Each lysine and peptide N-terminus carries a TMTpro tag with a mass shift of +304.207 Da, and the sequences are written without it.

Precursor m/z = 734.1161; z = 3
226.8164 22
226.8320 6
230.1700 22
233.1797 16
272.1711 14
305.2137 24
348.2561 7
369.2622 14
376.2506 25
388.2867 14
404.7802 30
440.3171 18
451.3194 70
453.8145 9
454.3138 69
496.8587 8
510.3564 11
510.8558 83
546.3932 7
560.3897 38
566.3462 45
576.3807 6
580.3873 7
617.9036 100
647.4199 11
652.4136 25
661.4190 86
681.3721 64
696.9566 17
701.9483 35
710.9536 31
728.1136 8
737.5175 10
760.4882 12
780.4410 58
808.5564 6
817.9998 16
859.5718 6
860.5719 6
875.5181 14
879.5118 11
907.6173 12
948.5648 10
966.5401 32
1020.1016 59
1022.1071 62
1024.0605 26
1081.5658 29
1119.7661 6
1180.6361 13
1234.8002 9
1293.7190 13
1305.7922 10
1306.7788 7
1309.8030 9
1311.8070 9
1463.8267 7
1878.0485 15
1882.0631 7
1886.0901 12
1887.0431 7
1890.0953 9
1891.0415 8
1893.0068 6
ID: KAVLVDSVVDDK
Match probability: 0.99
Modifications: only the fixed ones; Molecular formula: C80[13C]21H173N17[15N]6O29; Theoretical neutral mass: 2199.3296 Da; Error: -1.4 ppm; Intensity explained: 67%; Protein match: Large ribosomal subunit protein uL4 (rplD, P61061); Location: 149-160; Neutral mass: 2199.326 Da
Peaks accounted for:
- intact tag, 305.2137
- b1²⁺, 369.2622
- b2²⁺, 404.7802
- y1, 451.3194
- b3²⁺, 454.3138
- b4²⁺, 510.8558
- b5²⁺, 560.3897
- y2, 566.3462
- b6²⁺, 617.9036
- b7-H2O²⁺, 652.4136
- b7²⁺, 661.4190
- y3, 681.3721
- b8-H2O²⁺, 701.9483
- b8²⁺, 710.9536
- p-H2O³⁺, 728.1136
- b1, 737.5175
- b9²⁺, 760.4882
- y4, 780.4410
- b2, 808.5564
- b10²⁺, 817.9998
- b11²⁺, 875.5181
- y5, 879.5118
- b3, 907.6173
- y6, 966.5401
- y7, 1081.5658
- b5, 1119.7661
- y8, 1180.6361
- b6, 1234.8002
- y9, 1293.7190
- y11, 1463.8267

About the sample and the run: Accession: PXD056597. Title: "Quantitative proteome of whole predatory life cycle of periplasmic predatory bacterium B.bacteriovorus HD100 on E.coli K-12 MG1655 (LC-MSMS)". organism=Bdellovibrio bacteriovorus HD100. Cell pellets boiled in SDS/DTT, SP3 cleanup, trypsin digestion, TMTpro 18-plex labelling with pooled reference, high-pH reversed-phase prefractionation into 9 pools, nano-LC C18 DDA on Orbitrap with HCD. The sample: strain: HD100 and K-12 MG1655; material: cell pellet; genotype: wild type; medium: Ca/HEPES buffer. Cleavage enzyme: trypsin. The instrument in this experiment was Orbitrap Fusion Lumos.